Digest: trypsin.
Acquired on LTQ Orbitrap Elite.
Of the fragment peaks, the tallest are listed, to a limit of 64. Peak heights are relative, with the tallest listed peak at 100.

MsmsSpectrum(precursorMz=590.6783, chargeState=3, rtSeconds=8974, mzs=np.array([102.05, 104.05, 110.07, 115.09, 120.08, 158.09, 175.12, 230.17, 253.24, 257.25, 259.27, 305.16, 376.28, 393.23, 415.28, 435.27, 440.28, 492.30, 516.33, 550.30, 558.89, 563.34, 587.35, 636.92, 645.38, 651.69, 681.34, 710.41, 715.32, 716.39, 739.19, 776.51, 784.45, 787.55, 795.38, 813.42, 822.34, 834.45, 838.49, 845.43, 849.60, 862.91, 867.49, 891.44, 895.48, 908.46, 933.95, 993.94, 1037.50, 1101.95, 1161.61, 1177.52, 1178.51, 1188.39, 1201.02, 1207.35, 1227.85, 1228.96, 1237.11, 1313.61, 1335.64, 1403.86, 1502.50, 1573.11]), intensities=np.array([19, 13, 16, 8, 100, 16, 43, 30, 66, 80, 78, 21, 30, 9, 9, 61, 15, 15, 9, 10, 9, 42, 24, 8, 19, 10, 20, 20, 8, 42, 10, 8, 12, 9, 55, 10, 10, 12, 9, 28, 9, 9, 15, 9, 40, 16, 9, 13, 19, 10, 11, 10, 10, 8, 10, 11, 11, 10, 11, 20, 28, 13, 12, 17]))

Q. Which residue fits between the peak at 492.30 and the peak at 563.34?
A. gap=71.04; residue=alanine (A); residue mass=71.04

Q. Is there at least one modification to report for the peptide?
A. Yes, specifically a TMT 6/10/11-plex tag on the N-terminus and a TMT 6/10/11-plex tag on K12.

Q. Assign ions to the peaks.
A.
376.28  y1 +K[TMT6plex]
393.23  b1 +[TMT6plex]-Y
492.30  b2 +V
563.34  b3 +A
710.41  b4 +F
895.48  b6 +GQ
516.33  y3-H2O
645.38  y4-H2O
867.49  a6
102.05  imm E
120.08  imm F
230.17  intact tag

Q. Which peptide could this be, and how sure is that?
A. {"[TMT6plex]-YVAFGQVIEGTK[TMT6plex]": "confident, 99%"}
Apparently also in the isolation window: [TMT6plex]-ARFEELNMDLFR/3 at m/z 590.65, with y1 175.12, y3 435.27, y4 550.30, y5 681.34, y6 795.38, y7 908.46, y10 1313.61, b9 1335.64